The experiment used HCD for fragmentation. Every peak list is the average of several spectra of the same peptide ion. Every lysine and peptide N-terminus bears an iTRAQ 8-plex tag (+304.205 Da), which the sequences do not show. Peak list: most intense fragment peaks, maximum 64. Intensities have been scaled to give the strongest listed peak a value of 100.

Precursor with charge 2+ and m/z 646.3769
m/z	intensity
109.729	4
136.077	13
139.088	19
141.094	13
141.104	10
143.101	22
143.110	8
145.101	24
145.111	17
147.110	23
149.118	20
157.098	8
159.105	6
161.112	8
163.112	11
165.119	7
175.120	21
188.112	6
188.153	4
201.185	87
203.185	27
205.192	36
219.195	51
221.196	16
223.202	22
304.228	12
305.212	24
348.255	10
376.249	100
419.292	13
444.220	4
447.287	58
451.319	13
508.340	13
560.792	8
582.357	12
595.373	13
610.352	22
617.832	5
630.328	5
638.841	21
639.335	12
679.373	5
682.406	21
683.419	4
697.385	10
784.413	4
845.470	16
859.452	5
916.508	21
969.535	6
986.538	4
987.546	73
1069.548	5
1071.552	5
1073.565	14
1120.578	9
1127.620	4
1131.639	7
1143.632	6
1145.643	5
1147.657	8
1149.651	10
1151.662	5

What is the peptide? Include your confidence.
1. AAYSSGK (99%)

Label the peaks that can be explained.
136.077: immonium Y | 305.212: tag ion | 348.255: a1+ | 376.249: b1+ | 419.292: a2+ | 447.287: b2+ | 451.319: y1+ | 508.340: y2+ | 582.357: a3+ | 595.373: y3+ | 610.352: b3+ | 679.373: b4-H2O+ | 682.406: y4+ | 683.419: y4+ 13C | 697.385: b4+ | 784.413: b5+ | 845.470: y5+ | 916.508: y6+

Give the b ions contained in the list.
b1, b2, b3, b4 and b5.

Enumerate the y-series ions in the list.
y1, y2, y3, y4, y5 and y6.

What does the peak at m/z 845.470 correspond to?
m/z 845.470, ion y5+, the last 5 residues (YSSGK), charge 1+.

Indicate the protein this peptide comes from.
Bifunctional aldehyde-alcohol dehydrogenase AdhE (adhE, P0A9Q7), residues 201 to 207.